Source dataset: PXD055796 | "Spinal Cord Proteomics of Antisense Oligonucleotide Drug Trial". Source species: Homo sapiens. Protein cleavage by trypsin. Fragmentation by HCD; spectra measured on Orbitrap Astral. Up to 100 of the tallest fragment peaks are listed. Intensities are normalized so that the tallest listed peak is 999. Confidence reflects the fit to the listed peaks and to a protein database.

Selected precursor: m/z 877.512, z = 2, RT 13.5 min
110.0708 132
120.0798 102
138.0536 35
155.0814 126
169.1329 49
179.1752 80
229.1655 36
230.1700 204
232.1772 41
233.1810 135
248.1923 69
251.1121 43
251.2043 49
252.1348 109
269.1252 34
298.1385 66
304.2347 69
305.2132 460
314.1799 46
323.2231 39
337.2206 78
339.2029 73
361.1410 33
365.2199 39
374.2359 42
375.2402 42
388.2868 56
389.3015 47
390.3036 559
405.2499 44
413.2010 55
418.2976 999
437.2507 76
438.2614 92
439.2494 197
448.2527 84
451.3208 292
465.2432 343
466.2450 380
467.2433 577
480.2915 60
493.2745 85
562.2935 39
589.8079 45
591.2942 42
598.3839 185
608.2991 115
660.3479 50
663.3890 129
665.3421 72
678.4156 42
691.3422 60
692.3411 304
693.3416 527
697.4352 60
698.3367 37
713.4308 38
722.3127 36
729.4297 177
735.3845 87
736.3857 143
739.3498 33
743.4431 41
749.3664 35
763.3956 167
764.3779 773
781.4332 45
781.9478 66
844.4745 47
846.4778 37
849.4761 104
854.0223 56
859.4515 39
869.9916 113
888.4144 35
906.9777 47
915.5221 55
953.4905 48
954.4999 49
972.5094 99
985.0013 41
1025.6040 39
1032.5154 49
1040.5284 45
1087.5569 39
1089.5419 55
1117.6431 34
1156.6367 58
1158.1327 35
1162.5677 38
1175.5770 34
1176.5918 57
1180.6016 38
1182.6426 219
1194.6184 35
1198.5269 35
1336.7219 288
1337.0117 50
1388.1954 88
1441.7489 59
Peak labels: y1 at 451.3208, y2 at 598.3839, y3 at 729.4297, y5 at 972.5094, y7 at 1182.6426, y9 at 1336.7219, b1 at 418.2976, b7 at 1025.6040, b8 at 1156.6367, y5-H2O at 954.4999, y9-NH3²⁺ at 660.3479, a1 at 390.3036, PGP internal at 252.1348, PLQ internal at 339.2029, PGPL internal at 365.2199, PGPLQ internal at 493.2745, PGPLQD internal at 608.2991, F immonium at 120.0798, whole tag at 305.2132
Interpretation: [TMTpro]-LPGPLQDMFK[TMTpro]
Match confidence: confident
Next best: -
Modified residues: a TMTpro tag on the N-terminus and a TMTpro tag on K10 | Intensity explained: 34% | Cleavages seen: 6 of 9 | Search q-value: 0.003 | Protein match: Complexin-2 (CPLX2, Q6PUV4) | Position in protein: 124-133 | Precursor neutral mass: 1753.009 Da | Cleavage: one end was not made by the enzyme